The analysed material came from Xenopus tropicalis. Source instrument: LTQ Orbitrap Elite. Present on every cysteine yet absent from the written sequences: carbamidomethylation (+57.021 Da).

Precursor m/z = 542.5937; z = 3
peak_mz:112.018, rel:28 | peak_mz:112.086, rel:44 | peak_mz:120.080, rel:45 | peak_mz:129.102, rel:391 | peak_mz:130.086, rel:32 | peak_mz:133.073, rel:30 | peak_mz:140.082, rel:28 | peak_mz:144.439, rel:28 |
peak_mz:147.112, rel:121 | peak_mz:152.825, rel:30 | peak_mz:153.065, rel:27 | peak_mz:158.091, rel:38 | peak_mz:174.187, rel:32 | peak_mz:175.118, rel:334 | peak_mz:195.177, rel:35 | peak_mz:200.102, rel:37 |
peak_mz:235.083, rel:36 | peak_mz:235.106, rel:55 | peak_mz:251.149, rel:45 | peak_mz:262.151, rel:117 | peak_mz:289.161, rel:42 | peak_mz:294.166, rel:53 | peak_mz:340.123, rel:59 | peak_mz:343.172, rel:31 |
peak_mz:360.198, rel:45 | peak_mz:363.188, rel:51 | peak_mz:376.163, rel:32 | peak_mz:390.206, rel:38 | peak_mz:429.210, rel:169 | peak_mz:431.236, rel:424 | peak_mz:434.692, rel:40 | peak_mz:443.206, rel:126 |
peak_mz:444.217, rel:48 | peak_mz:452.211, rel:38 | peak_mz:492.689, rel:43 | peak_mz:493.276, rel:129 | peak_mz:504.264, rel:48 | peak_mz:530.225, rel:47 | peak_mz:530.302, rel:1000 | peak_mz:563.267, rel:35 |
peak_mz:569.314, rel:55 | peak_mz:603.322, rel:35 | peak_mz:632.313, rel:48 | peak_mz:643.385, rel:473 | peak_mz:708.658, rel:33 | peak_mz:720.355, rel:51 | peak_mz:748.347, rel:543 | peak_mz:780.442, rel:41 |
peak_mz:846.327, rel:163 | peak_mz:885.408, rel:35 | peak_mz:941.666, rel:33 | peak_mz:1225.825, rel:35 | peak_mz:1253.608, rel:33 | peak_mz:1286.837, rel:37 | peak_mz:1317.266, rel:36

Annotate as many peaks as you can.
175.118 = y(1)+, 360.198 = y(3)+, 431.236 = y(4)+, 530.302 = y(5)+, 643.385 = y(6)+, 780.442 = y(7)+, 294.166 = b(2)+, 846.327 = b(7)+, 158.091 = y(1)-NH3+, 343.172 = y(3)-NH3+, 363.188 = b(3)-H3PO4+, 563.267 = b(5)-H3PO4+, 748.347 = b(7)-H3PO4+, 885.408 = b(8)-H3PO4+, 443.206 = b(8)-H3PO4++, 200.102 = internal-AQ, 251.149 = internal-HL, 112.086 = immonium R-NH3

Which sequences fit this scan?
RHS[+79.9663]AEANHLVAQGR
Estimated confidence: very high, 99%

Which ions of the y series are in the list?
y1, y3, y4, y5, y6 and y7.

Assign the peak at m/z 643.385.
m/z 643.385 is due to y(6)+, that is, the last 6 residues (LVAQGR), charge 1+.

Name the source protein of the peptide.
Formin-binding protein 1-like (fnbp1l, Q6GUF4), residues 428 to 441.